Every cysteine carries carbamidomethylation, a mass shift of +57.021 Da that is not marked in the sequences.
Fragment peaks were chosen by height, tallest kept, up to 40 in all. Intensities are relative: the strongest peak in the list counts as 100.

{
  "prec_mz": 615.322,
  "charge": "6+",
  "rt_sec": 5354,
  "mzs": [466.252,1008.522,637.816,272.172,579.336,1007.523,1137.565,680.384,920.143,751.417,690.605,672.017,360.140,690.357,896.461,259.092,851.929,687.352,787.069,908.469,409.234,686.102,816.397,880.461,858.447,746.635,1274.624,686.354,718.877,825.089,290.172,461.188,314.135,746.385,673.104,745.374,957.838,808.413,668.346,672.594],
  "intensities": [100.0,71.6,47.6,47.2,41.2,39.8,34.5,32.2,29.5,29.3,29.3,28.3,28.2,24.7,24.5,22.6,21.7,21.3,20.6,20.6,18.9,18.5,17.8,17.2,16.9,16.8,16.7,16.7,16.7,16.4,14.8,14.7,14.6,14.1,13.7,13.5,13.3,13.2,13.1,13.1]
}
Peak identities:
* 466.252 = y4
* 1008.522 = y10
* 637.816 = y12^2
* 272.172 = y2
* 579.336 = y5
* 1007.523 = y19^2
* 1137.565 = y11
* 680.384 = y6
* 920.143 = y26^3
* 751.417 = y7
* 672.017 = y19^3
* 360.140 = internal TEE
* 896.461 = y25^3
* 259.092 = internal EE
* 851.929 = y16^2
* 687.352 = b6
* 787.069 = y22^3
* 908.469 = y17^2
* 409.234 = y3
* 816.397 = b7
* 880.461 = y8
* 858.447 = y24^3
* 1274.624 = y12
* 290.172 = y5^2
* 461.188 = internal TTEE
* 957.838 = y27^3
* 808.413 = y15^2
Proposed peptide: LEITTEELANTIHAHPTLSEIVHEGAEATLGHPR
Estimated probability: 99%
Modifications: none
Chemical formula: C160H256N46O54
Calculated monoisotopic mass: 3685.8700 Da
Intensity explained: 78%
Source protein: Dihydrolipoyl dehydrogenase (lpdA, Q1D4M9)
Protein positions: 430-463
Protein's organism: Myxococcus xanthus
Observed mass: 3685.888 Da
Stretches of unproven order: L1-E6, T11-I12, H13-H15, P16-T17, E20-V22, G25-A26, P33-R34

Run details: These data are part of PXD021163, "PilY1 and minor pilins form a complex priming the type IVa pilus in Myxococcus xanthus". Taxonomy: Myxococcus xanthus DK 1622. The proteins were cleaved with trypsin. The instrument was Q Exactive.